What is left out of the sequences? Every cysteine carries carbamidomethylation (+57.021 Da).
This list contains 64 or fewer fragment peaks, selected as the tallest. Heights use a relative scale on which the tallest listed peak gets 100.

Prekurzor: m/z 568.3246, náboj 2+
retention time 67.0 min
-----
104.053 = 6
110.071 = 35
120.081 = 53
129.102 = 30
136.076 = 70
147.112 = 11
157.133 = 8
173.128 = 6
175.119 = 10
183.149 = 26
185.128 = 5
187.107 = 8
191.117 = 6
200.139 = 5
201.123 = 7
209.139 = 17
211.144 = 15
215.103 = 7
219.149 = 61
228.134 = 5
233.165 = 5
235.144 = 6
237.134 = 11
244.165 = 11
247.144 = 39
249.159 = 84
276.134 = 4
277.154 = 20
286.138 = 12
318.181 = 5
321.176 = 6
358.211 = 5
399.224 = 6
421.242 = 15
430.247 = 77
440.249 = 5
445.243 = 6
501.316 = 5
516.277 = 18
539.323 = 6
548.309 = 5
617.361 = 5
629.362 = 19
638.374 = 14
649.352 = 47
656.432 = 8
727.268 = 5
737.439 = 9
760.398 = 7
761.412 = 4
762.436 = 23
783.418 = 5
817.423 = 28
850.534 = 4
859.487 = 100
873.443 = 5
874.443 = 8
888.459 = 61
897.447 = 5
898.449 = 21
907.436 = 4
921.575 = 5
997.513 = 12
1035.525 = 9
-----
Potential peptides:
#1 LYPLTQVSSK: 99%
Mods: none
Chemical formula: C52H86N12O16
Monoisotopic mass: 1134.6285 Da
Explained intensity: 42%
Bonds covered: 5 of 9
Residues whose order the peaks leave open: L1-Y2, T5-V7
Marked peaks: 147.112 -> y1+, 321.176 -> y3+, 649.352 -> y6+, 762.436 -> y7+, 859.487 -> y8+, 430.247 -> y8++, 277.154 -> b2+, 129.102 -> y1-H2O+, 421.242 -> y8-H2O++, 249.159 -> a2+, 440.249 -> internal PLTQ, 136.076 -> Imm-Y
Probable co-eluting peptide: DVALVHAAIAR (2+), giving 175.119 -> y1+, 215.103 -> b2+, 286.138 -> b3+, 399.224 -> b4+, 501.316 -> y5+, 638.374 -> y6+, 737.439 -> y7+

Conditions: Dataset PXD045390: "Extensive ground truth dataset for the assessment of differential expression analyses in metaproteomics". For digestion, trypsin was used. How were the spectra acquired? On Orbitrap Exploris 480, using HCD.